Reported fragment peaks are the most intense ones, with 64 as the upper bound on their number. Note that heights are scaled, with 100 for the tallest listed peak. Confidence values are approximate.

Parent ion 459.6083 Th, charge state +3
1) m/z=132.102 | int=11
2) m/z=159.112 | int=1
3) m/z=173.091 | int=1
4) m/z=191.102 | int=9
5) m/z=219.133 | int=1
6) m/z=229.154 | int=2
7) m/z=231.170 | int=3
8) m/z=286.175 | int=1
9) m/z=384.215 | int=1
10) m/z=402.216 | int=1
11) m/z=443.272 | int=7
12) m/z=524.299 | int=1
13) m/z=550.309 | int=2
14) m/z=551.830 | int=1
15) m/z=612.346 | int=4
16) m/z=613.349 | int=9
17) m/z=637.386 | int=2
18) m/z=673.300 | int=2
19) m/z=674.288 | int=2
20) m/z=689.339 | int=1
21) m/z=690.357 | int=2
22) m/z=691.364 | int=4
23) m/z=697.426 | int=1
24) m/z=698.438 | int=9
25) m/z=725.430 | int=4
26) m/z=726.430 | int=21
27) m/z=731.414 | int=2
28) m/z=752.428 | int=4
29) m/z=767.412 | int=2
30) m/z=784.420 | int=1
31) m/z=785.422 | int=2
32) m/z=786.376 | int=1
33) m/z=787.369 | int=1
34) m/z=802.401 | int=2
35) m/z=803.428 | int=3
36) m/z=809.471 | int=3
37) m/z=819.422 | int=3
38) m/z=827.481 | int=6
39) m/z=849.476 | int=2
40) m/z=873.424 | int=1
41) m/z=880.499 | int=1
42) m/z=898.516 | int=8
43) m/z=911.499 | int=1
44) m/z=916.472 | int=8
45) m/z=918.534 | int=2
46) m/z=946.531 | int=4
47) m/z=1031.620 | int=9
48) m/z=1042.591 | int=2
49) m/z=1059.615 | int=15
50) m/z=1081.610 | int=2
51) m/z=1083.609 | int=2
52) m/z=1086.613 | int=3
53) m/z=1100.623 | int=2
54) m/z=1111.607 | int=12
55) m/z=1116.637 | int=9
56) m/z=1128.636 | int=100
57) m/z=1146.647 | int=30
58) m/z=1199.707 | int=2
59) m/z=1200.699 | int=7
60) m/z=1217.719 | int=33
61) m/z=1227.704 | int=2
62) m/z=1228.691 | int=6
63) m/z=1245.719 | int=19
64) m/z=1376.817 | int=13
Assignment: RPRRGEPPLSVL (99%)
PTMs: none
Formula: C60H105N21O16
Monoisotopic mass: 1375.8048 Da
Mass error: -1.3 ppm
Intensity explained: 59%
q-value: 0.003
From protein: H(+)/Cl(-) exchange transporter 4 (CLCN4, P51793)
Location: 601-612
Species: Homo sapiens
Precursor neutral mass: 1375.803 Da
Order not fixed by the main ion series: R1-E6
Interpreted peaks: y1 = 132.102, y2 = 231.170, b6 = 752.428, b7 = 849.476, b8 = 946.531, b9 = 1059.615, b10 = 1146.647, b11 = 1245.719, b9-NH3 = 1042.591, b10-H2O = 1128.636, b11-H2O = 1227.704, b11-NH3 = 1228.691, a8 = 918.534, a9 = 1031.620, a11 = 1217.719, precursor = 1376.817

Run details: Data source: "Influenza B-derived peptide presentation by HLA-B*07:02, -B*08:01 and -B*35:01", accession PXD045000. In terms of species, the sample is from Homo sapiens. Sample conditions: strain: C1R.B*07:02; material: B-lymphoblastoid cells; genotype: transfected with HLA-B*07:02; treatment: uninfected; extract: HLA class I peptides immunopurified with W6/32 antibody; fraction: pool 1. No digest: the peptides were measured without adding a protease. For these measurements the instrument was Q Exactive.